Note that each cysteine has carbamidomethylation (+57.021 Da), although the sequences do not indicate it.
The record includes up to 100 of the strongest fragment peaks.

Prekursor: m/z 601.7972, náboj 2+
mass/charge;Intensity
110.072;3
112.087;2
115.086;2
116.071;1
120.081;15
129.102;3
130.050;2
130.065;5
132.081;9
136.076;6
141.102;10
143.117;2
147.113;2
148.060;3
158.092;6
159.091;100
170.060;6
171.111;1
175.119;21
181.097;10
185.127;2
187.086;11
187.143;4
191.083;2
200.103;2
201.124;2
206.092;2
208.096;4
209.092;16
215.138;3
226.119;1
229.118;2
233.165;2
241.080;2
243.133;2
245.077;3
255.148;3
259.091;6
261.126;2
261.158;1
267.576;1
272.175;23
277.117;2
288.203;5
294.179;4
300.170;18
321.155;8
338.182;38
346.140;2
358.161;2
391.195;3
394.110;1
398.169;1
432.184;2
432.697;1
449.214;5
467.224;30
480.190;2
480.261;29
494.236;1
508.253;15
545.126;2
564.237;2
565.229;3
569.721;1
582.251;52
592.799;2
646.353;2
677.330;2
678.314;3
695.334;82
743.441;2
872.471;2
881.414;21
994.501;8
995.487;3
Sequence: (-17.03)-QPLWLDEYR
Reliability: 99%
Calculated mass: 1201.5768 Da; Error: +2.6 ppm; Intensity explained: 78%; Backbone bonds with an ion: 7 of 8; Observed mass: 1201.580 Da
Ions assigned:
112.087 R-NH3 immonium
136.076 Y immonium
158.092 y1-NH3
159.091 W immonium
175.119 y1
181.097 a2
191.083 b2-H2O
201.124 internal LD-CO
209.092 b2
229.118 internal LD
245.077 internal DE
272.175 internal LW-CO
294.179 a3
300.170 internal LW
321.155 y2-NH3
338.182 y2
358.161 internal LDE
432.697 y6-NH3^2
449.214 y3-H2O
467.224 y3
480.261 a4
508.253 b4
564.237 y4-H2O
565.229 y4-NH3
582.251 y4
677.330 y5-H2O
678.314 y5-NH3
695.334 y5
881.414 y6
994.501 y7

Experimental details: The protein sample was treated with trypsin for digestion. MS/MS on Q Exactive, fragmentation by HCD.